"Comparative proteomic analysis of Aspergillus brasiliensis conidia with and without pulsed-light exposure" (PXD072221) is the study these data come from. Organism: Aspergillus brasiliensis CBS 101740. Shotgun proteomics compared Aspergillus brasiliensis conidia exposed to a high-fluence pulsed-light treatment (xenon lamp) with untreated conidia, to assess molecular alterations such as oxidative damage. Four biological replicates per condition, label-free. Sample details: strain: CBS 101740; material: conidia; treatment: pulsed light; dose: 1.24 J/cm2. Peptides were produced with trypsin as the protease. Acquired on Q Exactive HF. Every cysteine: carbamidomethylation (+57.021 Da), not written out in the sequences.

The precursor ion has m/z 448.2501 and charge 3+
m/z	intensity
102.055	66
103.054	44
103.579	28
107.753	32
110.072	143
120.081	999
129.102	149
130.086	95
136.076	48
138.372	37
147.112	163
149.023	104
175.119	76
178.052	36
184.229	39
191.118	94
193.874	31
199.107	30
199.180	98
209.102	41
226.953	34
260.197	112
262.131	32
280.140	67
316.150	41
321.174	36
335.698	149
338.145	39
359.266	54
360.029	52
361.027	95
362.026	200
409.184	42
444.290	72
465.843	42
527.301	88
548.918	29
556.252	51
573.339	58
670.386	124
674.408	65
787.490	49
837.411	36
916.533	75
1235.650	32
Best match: FAAHELSEVVLK
Match probability: 99%
Other candidates: none in contention
Modifications: none | Chemical formula: C62H99N15O18 | Bonds covered: 7 of 11 | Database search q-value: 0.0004 | From protein: Cytochrome b-c1 complex subunit 2, mitochondrial (ASPBRDRAFT_56991, A0A1L9UC73) | Position in protein: 146-157 | Neutral mass: 1341.728 Da | Residues the ladder does not order: F1-A3, S7-V9
Matched peaks:
imm. E	102.055
imm. H	110.072
imm. F	120.081
y1-18	129.102
y1-17	130.086
y1	147.112
a2	191.118
internal AH	209.102
y2	260.197
internal AAH	280.140
internal SEV	316.150
internal AHE	338.145
y3	359.266
internal AAHE	409.184
y9^2+	527.301
b5	556.252
y6	674.408
y7	787.490
y8	916.533